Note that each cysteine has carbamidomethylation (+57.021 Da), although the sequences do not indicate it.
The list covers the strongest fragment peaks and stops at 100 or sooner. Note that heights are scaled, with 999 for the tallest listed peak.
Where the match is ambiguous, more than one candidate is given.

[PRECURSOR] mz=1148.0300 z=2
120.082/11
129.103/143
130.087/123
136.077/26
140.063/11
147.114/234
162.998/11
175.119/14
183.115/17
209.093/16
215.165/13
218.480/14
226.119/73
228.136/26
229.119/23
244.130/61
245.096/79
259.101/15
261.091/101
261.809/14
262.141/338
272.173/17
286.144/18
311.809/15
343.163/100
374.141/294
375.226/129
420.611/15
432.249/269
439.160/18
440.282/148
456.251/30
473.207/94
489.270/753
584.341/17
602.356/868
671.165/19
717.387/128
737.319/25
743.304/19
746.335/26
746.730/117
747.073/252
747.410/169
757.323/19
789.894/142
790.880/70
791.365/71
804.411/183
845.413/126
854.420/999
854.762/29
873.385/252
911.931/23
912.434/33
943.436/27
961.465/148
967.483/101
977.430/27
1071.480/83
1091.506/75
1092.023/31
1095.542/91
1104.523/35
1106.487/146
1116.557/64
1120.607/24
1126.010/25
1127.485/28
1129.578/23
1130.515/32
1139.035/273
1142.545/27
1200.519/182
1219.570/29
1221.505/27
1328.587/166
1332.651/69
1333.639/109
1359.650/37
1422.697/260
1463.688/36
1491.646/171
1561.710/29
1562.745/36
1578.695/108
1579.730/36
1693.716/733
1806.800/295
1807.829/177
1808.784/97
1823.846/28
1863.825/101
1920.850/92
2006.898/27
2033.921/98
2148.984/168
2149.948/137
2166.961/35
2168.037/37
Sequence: (+42.01)-AMEVDERPTEQYSDIGGLDK (prob. 99%)
Modifications: acetylation on the N-terminus
Formula: C96H151N25O38S
Calculated mass: 2294.0373 Da
Error: +3.6 ppm
Share of listed intensity explained: 77%
Source protein: 26S proteasome regulatory subunit 6A (PSMC3, P17980)
Precursor neutral mass: 2294.045 Da
Order not fixed by the main ion series: P8-T9
Peak labels: 147.114 -> y1, 262.141 -> y2, 375.226 -> y3, 432.249 -> y4, 489.270 -> y5, 602.356 -> y6, 717.387 -> y7, 804.411 -> y8, 967.483 -> y9, 1095.542 -> y10, 1422.697 -> y13, 789.894 -> y14 2+, 854.420 -> y15 2+, 911.931 -> y16 2+, 961.465 -> y17 2+, 1091.506 -> y19 2+, 245.096 -> b2, 374.141 -> b3, 473.207 -> b4, 873.385 -> b7, 1071.480 -> b9, 1200.519 -> b10, 1328.587 -> b11, 1491.646 -> b12, 746.335 -> b12 2+, 1578.695 -> b13, 1693.716 -> b14, 1806.800 -> b15, 1863.825 -> b16, 1920.850 -> b17, 2033.921 -> b18, 2148.984 -> b19, 129.103 -> y1-H2O, 130.087 -> y1-NH3, 244.130 -> y2-H2O, 584.341 -> y6-H2O, 845.413 -> y15-H2O 2+, 737.319 -> b12-H2O 2+, 1139.035 -> prec-H2O 2+, 228.136 -> int. IGG, 229.119 -> int. EV, 261.091 -> int. ME, 286.144 -> int. DIG, 343.163 -> int. DIGG, 136.077 -> immonium Y, 912.434 -> y16 2+ iso1

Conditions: Material from Homo sapiens was analysed. Proteolysis was carried out with trypsin. Precursors were fragmented using HCD.